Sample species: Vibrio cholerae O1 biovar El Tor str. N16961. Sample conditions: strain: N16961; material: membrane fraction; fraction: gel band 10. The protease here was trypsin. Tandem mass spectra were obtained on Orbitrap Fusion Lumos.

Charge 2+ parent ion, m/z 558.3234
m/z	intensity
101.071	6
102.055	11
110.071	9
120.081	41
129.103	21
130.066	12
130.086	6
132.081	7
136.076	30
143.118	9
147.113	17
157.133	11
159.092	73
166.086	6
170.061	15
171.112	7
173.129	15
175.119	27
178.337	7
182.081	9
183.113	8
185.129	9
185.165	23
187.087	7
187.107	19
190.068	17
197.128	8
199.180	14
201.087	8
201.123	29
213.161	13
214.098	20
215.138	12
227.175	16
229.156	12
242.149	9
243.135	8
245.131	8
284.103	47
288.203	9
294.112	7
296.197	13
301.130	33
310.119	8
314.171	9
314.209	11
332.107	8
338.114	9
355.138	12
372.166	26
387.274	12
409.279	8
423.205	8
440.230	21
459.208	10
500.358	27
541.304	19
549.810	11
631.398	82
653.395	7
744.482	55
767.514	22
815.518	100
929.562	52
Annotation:
157.133 → internal-AI-CO
159.092 → Imm-W
175.119 → y1+
185.129 → internal-AI
185.165 → internal-IV-CO
213.161 → internal-IV
245.131 → internal-IM
284.103 → b2-NH3+
288.203 → y2+
301.130 → b2+
355.138 → b3-NH3+
372.166 → b3+
387.274 → y3+
500.358 → y4+
549.810 → prec-NH3++
631.398 → y5+
744.482 → y6+
815.518 → y7+
929.562 → y8+
Ranking:
1. WNAIMIVLR (near certain)
Modified residues: none; Bond coverage: 8 of 8; Taxon: Vibrio cholerae; Residues whose order the peaks leave open: none